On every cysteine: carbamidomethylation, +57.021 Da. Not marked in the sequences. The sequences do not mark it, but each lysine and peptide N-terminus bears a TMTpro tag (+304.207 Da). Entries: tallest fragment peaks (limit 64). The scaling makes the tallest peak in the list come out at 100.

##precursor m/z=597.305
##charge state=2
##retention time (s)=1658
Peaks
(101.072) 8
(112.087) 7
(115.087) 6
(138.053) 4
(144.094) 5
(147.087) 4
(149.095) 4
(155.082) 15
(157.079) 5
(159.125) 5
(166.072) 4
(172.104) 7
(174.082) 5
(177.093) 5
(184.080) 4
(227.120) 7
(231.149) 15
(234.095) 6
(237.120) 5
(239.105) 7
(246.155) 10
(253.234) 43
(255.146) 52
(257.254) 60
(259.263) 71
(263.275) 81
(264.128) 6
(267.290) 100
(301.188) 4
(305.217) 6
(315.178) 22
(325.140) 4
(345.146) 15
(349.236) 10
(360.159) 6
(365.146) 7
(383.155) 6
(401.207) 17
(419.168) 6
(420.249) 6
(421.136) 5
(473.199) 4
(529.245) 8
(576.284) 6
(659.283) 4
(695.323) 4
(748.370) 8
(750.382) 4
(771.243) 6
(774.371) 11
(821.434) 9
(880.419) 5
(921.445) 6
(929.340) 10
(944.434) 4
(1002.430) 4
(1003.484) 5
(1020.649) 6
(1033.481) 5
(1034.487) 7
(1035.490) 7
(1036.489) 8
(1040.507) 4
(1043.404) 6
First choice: DQAEAEAR, probability 85%
PTMs: only the fixed ones; Chemical formula: C42[13C]7H81N13[15N]2O19; Calculated monoisotopic mass: 1192.6009 Da; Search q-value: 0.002; Residues the ladder does not order: Q2-E4, A5-E6, A7-R8
Fragment assignments: 101.072 is immonium Q | 112.087 is immonium R-NH3 | 246.155 is y2 | 305.217 is intact tag | 420.249 is b1 | 748.370 is b4 | 774.371 is y7

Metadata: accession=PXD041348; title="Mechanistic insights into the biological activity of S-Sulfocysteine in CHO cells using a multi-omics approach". This sample is of Cricetulus griseus origin. Conditions of this sample: run type: fraction series; strain: CHO-K1 GS; material: cells; extract: tryptic peptides, high pH reversed-phase fraction; fraction: fraction 1. Peptides were generated by digestion with trypsin. MS used: timsTOF Pro.